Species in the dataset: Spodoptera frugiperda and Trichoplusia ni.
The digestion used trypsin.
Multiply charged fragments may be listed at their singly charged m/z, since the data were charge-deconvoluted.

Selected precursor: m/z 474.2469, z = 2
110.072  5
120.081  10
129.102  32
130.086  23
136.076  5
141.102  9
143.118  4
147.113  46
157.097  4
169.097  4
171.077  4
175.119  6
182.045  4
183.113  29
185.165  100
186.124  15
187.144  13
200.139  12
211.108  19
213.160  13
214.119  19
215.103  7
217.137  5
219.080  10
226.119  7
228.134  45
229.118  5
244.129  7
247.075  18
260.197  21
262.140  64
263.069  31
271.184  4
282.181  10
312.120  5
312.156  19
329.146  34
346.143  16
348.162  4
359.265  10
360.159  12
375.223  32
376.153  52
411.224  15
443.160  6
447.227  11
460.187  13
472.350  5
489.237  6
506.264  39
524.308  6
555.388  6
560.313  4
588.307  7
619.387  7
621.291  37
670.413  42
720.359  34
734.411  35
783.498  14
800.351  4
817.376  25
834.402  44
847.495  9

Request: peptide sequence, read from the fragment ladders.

Neutral mass 946.479 Da (precursor m/z 474.2469, 2+).

y ions: C-terminus first, starting mass water plus a proton (19.018):
y1 147.113: +128.095 = K
y2 262.140: +115.027 = D
y3 375.223: +113.083 = L/I
y4 506.264: +131.041 = M
y5 621.291: +115.027 = D
y6 720.359: +99.068 = V
y7 834.402: +114.043 = N
Final y -> MH+: 113.08 = L/I

Peptide: INVDMLDK | calculated mass: 946.479 Da. The ladders do not distinguish L from I.

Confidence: confident
Fragment annotation: y1-H2O 129.102, y1-NH3 130.086, y1 147.113, a2 200.139, b2-NH3 211.108, b2 228.134, y2-H2O 244.129, y2 262.140, internal NVD 329.146, internal VDM 346.143, internal DML 360.159, y3 375.223, internal NVDM 460.187, y4-NH3 489.237, y4 506.264, y5 621.291, y6 720.359, y7-NH3 817.376, y7 834.402